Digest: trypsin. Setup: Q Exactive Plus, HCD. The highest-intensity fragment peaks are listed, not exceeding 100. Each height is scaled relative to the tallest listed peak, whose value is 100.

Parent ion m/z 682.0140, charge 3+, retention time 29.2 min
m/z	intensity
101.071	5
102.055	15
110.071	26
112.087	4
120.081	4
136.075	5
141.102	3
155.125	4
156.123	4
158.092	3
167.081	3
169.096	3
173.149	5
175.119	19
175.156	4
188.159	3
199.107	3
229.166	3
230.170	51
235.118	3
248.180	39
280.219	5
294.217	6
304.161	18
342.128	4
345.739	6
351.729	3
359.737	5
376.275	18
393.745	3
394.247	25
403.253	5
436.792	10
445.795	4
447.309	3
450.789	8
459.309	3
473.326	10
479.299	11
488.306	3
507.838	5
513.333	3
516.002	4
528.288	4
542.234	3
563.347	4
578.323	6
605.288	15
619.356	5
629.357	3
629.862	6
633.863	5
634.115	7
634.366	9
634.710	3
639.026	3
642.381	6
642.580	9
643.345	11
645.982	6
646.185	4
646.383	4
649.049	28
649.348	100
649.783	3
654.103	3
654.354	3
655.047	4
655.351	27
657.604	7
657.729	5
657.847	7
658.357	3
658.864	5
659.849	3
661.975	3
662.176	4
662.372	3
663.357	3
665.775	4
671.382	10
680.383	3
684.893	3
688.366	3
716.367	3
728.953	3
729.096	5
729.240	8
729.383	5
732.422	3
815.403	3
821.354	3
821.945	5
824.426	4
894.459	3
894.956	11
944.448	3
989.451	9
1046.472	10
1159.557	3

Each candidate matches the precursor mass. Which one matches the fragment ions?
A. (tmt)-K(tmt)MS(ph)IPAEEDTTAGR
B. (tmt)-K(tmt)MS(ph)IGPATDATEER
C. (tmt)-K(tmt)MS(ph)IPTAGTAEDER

B = (tmt)-K(tmt)MS(ph)IGPATDATEER.

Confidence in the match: 99%
Marked peaks: imm E = 102.06; imm R-NH3 = 112.09; y1-NH3 = 158.09; y1 = 175.12; tag ion = 230.17; b1 2+ = 294.22; y2 = 304.16; b2 2+ = 359.74; b3-H3PO4 2+ = 394.25; b4-H3PO4 2+ = 450.79; b5-H3PO4 2+ = 479.30; b5 2+ = 528.29; b7-H3PO4 2+ = 563.35; y5 = 605.29; parent-H3PO4 3+ = 649.35; b9-H3PO4 2+ = 671.38; y7 = 821.35; b12-H3PO4 2+ = 821.95; y9 = 989.45; y10 = 1046.47; y11 = 1159.56